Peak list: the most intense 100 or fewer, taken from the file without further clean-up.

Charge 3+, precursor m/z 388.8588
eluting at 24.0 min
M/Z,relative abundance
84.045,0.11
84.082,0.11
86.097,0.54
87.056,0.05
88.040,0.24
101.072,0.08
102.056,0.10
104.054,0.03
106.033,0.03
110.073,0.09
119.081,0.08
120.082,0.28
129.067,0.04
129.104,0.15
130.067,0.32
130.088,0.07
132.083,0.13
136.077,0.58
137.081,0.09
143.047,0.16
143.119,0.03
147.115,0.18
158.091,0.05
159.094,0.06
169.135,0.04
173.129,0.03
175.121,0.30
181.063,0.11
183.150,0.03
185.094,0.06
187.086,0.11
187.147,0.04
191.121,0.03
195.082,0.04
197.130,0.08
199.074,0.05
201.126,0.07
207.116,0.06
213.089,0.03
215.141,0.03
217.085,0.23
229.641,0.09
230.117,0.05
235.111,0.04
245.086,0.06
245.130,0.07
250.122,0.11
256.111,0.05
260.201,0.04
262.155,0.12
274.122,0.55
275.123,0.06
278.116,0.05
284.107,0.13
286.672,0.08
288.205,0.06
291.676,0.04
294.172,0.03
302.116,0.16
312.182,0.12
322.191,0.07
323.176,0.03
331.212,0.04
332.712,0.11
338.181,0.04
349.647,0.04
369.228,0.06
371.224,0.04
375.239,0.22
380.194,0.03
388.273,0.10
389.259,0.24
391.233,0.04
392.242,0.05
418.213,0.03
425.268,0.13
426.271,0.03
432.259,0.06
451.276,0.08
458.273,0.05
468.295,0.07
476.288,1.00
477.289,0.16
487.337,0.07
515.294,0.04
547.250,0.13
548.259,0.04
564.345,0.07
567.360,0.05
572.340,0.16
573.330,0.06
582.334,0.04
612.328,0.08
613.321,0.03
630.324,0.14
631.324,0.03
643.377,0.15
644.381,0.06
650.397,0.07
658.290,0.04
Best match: DENYAFLHR
Confidence: 90%
PTMs: none
Theoretical neutral mass: 1163.5360 Da
Intensity explained: 32%
Bonds covered: 5 of 8
Organism: Homo sapiens
Observed mass: 1163.555 Da
Termini: one end was not made by the enzyme
Order not shown by the fragments: D1-Y4
What each peak is:
- 84.045: imm. E-18
- 86.097: imm. L/I
- 87.056: imm. N
- 88.040: a1
- 102.056: imm. E
- 110.073: imm. H
- 120.082: imm. F
- 136.077: imm. Y
- 137.081: imm. Y isotope
- 175.121: y1
- 217.085: a2
- 286.672: y4^2+
- 294.172: y2-18
- 312.182: y2
- 322.191: y5^2+
- 425.268: y3
- 426.271: y3 isotope
- 572.340: y4
- 643.377: y5
- 644.381: y5 isotope

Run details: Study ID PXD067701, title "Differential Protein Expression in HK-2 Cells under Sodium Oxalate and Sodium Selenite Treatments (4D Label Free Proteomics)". Origin (species): Homo sapiens. Digestion of the proteins employed trypsin. Spectra from Q Exactive, fragmentation method HCD.